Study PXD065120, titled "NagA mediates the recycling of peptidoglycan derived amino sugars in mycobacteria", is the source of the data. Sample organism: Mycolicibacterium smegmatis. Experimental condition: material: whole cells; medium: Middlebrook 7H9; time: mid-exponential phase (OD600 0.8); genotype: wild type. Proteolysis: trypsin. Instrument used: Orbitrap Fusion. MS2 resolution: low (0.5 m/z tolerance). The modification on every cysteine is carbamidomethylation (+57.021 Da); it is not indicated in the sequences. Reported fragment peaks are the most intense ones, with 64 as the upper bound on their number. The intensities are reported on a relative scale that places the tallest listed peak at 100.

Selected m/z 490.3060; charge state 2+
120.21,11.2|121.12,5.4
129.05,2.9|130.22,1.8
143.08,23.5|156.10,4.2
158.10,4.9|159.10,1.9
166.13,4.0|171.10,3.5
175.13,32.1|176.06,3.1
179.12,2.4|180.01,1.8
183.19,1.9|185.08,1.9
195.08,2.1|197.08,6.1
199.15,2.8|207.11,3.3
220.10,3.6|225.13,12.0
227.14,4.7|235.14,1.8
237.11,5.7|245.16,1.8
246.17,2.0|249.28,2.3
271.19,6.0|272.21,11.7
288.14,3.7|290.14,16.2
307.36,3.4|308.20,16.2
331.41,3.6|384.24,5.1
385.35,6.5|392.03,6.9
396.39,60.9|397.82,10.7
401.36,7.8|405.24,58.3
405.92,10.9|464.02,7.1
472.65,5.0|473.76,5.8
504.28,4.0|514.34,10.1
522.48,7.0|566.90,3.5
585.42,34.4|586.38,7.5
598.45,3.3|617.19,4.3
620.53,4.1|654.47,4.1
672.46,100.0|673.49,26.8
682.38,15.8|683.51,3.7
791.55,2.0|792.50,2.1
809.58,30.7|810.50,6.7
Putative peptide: AVHSALLLR
Estimated confidence: very high
Could also be: n/a
Modified residues: none; Error: -0.0 ppm; Matched intensity: 69%; Bond coverage: 7 of 8; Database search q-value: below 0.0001; Precursor neutral mass: 978.597 Da; Order not fixed by the main ion series: A1-V2
Fragment assignments: 175.13 is y1, 288.14 is y2, 401.36 is y3, 514.34 is y4, 585.42 is y5, 672.46 is y6, 809.58 is y7, 405.24 is y7 2+, 171.10 is b2, 308.20 is b3, 158.10 is y1-NH3, 271.19 is y2-NH3, 384.24 is y3-NH3, 654.47 is y6-H2O, 791.55 is y7-H2O, 792.50 is y7-NH3, 396.39 is y7-H2O 2+, 290.14 is b3-H2O, 143.08 is a2, 586.38 is y5 13C, 673.49 is y6 13C, 810.50 is y7 13C